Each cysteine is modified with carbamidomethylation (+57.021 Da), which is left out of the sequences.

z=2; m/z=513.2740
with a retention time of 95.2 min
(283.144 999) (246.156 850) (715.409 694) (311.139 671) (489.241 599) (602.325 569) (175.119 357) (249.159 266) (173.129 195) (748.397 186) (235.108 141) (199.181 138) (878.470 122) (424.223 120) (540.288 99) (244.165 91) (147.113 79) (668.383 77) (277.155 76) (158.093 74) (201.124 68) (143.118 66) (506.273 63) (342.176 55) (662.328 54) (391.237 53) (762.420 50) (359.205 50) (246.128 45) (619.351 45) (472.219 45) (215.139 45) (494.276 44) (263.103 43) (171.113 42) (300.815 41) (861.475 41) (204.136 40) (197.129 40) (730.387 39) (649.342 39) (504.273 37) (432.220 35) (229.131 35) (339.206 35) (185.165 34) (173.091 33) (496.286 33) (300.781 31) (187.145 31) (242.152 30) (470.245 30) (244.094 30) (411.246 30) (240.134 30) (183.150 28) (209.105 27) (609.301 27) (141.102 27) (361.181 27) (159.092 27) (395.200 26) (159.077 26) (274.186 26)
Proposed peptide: FYLLGADAR
Posterior probability: 0.99
Precursor error: -0.7 ppm
Matched intensity: 71%
Source protein: Sarcosine dehydrogenase, mitochondrial (Sardh, Q64380)
Order not shown by the fragments: none
Peak identities: 143.118: internal-LG-28 | 158.093: y1-17 | 171.113: internal-LG | 175.119: y1 | 229.131: y2-17 | 242.152: internal-LGA | 244.094: internal-GAD | 246.156: y2 | 249.159: internal-YL-28 | 277.155: internal-YL | 283.144: a2 | 311.139: b2 | 361.181: y3 | 424.223: b3 | 432.220: y4 | 472.219: y5-17 | 489.241: y5 | 504.273: parent-18(2+) | 602.325: y6 | 715.409: y7 | 878.470: y8

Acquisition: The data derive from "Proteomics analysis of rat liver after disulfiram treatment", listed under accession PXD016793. Species: Rattus norvegicus. Recorded for this sample: strain: Sprague-Dawley; material: liver; treatment: disulfiram; dose: 100 mg/kg body weight; medium: standard diet; time: 12 weeks. Protease for the digest: trypsin. Spectra were recorded on Q Exactive using HCD fragmentation.